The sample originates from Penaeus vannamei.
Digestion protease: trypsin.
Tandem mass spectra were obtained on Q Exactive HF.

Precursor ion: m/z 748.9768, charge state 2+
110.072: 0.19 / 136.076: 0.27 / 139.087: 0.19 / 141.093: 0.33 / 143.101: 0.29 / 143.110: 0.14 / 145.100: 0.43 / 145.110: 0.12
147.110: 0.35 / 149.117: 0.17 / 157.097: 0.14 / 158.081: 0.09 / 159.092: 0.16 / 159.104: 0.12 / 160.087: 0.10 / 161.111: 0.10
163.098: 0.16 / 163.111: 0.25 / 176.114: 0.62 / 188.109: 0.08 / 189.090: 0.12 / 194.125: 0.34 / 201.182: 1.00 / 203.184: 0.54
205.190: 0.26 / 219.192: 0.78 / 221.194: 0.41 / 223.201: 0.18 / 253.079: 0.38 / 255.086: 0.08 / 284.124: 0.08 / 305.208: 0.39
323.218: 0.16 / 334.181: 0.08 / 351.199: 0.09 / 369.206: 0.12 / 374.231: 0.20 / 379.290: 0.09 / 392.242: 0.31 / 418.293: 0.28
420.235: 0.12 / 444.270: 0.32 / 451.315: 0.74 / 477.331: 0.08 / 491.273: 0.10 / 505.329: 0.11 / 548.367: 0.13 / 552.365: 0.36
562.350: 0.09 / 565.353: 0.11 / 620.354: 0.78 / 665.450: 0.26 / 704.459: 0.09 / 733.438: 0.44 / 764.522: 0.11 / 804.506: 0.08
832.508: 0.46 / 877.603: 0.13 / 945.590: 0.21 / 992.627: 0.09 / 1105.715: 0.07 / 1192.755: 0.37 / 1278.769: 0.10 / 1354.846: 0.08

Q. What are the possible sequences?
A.
- [+304.2054]-SLDLVITK[+304.2054] - 0.99

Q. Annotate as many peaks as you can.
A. 620.354 is b3 | 451.315 is y1 | 832.508 is b5 | 733.438 is b4 | 552.365 is y2 | 392.242 is b1 | 665.450 is y3 | 945.590 is b6 | 877.603 is y5 | 764.522 is y4 | 505.329 is b2 | 992.627 is y6 | 477.331 is a2 | 1105.715 is y7